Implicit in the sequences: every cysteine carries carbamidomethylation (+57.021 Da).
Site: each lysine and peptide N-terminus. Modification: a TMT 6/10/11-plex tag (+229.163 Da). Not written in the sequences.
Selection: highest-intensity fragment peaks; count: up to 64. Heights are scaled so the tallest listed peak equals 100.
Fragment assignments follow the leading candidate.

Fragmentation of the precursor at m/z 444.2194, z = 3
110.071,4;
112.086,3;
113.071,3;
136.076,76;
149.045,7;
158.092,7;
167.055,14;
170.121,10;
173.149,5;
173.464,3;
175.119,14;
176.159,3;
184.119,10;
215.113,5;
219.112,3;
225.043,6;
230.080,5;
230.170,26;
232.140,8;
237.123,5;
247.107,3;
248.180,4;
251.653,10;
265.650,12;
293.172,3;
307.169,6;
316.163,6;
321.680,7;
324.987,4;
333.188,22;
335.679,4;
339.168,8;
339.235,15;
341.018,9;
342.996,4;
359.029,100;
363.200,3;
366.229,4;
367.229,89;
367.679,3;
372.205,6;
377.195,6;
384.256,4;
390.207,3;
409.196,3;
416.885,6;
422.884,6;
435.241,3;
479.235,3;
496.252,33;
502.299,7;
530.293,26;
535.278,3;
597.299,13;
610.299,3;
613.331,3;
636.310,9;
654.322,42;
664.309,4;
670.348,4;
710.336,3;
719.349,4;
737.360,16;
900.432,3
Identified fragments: 175.119 y1; 232.140 y2; 333.188 y3; 496.252 y4; 597.299 y5; 654.322 y6; 367.229 b1; 184.119 b1^2; 530.293 b2; 265.650 b2^2; 339.168 b3^2; 367.679 b4^2; 158.092 y1-17; 215.113 y2-17; 316.163 y3-17; 636.310 y6-18; 737.360 y7-64; 613.331 b3-64; 670.348 b4-64; 409.196 b5-18^2; 339.235 a1; 502.299 a2; 422.884 precursor-64^3; 110.071 immonium H; 112.086 immonium R-17; 136.076 immonium Y; 230.170 cleaved tag
Possible peptides:
- HYM[Oxidation]GTYTGR (99%)
Modified residues: oxidation on M3
Elemental formula: C55[13C]4H88N15[15N]O17S
Theoretical neutral mass: 1329.6339 Da
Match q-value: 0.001
Protein match: EGF-like domain-containing protein (CHLRE_12g489300v5, A0A2K3D287)
Position in protein: 155-163
Taxon: Chlamydomonas reinhardtii
Residues whose order the peaks leave open: none

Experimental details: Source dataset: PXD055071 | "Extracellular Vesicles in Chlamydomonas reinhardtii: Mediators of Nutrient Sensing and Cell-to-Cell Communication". Biological source: Chlamydomonas reinhardtii. Sample details: material: extracellular vesicles from culture medium. Peptides were produced with trypsin as the protease. Note that the data were acquired on Orbitrap Fusion with HCD fragmentation.